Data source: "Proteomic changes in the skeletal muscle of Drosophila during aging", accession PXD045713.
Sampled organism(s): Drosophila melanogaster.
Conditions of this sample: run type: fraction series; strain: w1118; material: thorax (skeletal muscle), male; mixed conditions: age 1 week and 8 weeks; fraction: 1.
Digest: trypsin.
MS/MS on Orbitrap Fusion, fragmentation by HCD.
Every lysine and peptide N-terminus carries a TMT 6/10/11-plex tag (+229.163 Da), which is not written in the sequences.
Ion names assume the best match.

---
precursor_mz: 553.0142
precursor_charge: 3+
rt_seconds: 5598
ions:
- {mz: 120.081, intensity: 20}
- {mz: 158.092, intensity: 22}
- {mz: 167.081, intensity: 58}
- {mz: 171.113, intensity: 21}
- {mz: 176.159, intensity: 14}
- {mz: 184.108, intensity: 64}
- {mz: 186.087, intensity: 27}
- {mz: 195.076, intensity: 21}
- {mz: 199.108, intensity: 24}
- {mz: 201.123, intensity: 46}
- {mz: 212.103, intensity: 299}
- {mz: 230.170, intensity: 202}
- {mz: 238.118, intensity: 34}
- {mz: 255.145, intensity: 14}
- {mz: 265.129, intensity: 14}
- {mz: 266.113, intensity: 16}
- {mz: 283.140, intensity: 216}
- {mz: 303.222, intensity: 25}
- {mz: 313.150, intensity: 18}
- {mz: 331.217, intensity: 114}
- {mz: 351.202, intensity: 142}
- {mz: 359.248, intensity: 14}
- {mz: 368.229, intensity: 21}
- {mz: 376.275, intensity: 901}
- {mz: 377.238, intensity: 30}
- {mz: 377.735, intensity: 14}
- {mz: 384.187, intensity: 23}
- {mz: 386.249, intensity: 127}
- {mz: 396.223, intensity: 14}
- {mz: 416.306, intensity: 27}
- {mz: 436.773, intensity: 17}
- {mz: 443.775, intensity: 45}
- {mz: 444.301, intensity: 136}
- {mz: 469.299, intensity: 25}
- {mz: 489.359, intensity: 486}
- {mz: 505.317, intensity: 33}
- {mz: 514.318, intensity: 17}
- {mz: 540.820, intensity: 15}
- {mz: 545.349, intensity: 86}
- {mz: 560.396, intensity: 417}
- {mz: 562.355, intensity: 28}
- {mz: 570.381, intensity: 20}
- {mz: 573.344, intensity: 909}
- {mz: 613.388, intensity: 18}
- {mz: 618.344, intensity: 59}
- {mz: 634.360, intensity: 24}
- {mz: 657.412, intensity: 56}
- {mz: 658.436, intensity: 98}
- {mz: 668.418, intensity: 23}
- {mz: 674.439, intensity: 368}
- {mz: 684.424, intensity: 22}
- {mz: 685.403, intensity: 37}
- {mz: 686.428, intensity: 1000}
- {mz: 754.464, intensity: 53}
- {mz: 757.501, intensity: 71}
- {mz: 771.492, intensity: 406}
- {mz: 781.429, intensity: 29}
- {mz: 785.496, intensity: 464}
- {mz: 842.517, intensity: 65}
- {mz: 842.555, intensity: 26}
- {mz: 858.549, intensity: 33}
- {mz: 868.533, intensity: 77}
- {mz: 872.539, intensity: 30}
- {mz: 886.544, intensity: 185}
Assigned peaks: 376.28 y1 +K, 489.36 y2 +I, 560.40 y3 +A, 674.44 y4 +N, 771.49 y5 +P, 386.25 y5^2, 872.54 y6 +T, 436.77 y6^2, 331.22 b1 +T, 444.30 b2 +L, 573.34 b3 +E, 686.43 b4 +L, 785.50 b5 +V, 886.54 b6 +T, 359.25 y1-17, 657.41 y4-17, 754.46 y5-17, 377.74 y5-17^2, 668.42 b4-18, 868.53 b6-18, 303.22 a1, 416.31 a2, 545.35 a3, 658.44 a4, 757.50 a5, 858.55 a6, 158.09 int. NA-28, 171.11 int. TP-28, 184.11 int. PN-28, 186.09 int. NA, 199.11 int. TP, 201.12 int. VT, 212.10 int. PN, 283.14 int. PNA, 313.15 int. TPN, 384.19 int. TPNA, 396.22 int. PNAI, 230.17 whole tag
Match: TLELVTPNAIK (99%)
Mass error: -1.2 ppm
Explained intensity: 89%
Backbone bonds with an ion: 10 of 10
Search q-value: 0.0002
Source protein: Nuclear pore membrane glycoprotein 210 (Gp210, A1Z6H7)
Position in protein: 1265-1275
Taxon: Drosophila melanogaster
Neutral mass: 1656.021 Da
Stretches of unproven order: none